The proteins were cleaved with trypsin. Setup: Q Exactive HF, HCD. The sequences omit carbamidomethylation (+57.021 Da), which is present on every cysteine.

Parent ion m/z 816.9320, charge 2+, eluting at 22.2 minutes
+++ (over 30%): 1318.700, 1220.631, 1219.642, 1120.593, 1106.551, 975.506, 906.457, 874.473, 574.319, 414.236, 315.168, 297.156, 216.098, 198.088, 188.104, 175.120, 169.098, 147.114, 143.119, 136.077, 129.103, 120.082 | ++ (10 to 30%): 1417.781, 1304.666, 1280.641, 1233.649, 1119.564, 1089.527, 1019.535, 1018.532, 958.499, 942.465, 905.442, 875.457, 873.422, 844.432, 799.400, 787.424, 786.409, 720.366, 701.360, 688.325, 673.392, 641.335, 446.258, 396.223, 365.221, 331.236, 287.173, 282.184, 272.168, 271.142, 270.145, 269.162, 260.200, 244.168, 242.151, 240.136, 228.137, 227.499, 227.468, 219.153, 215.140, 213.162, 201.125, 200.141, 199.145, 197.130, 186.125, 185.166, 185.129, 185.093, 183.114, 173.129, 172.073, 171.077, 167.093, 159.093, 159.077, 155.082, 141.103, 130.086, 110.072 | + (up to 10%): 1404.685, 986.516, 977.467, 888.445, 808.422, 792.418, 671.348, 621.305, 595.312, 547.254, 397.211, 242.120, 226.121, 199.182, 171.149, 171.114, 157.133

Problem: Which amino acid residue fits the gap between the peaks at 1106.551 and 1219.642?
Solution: The two peaks differ by 113.091; this matches leucine or isoleucine (L/I), residue mass 113.084.

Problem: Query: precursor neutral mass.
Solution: By the relation M = (m/z − 1.00728) × 2, M is 1631.849 Da.

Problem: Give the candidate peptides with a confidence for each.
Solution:
1) NTVVIMTSNVGADALK (very strong)

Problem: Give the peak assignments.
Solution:
mz,ion
315.168,b(3)
216.098,b(2)
1106.551,y(11)
1219.642,y(12)
414.236,b(4)
975.506,y(10)
297.156,b(3)-18
1318.700,y(13)
198.088,b(2)-18
129.103,y(1)-18
874.473,y(9)
574.319,y(6)
147.114,y(1)
188.104,a(2)
287.173,a(3)
787.424,y(8)
201.125,internal-TV
185.166,internal-VI-28
130.086,y(1)-17
228.137,internal-VGA
260.200,y(2)
958.499,y(10)-17
199.145,internal-VV
673.392,y(7)
1089.527,y(11)-17
271.142,internal-NVG
331.236,y(3)
173.129,internal-TV-28
213.162,internal-VI
396.223,b(4)-18
1417.781,y(14)
185.129,internal-AL
641.335,b(6)-17
446.258,y(4)
183.114,internal-TV-18
942.465,b(9)-18
157.133,internal-AL-28
397.211,b(4)-17
808.422,precursor-17^2
171.149,internal-VV-28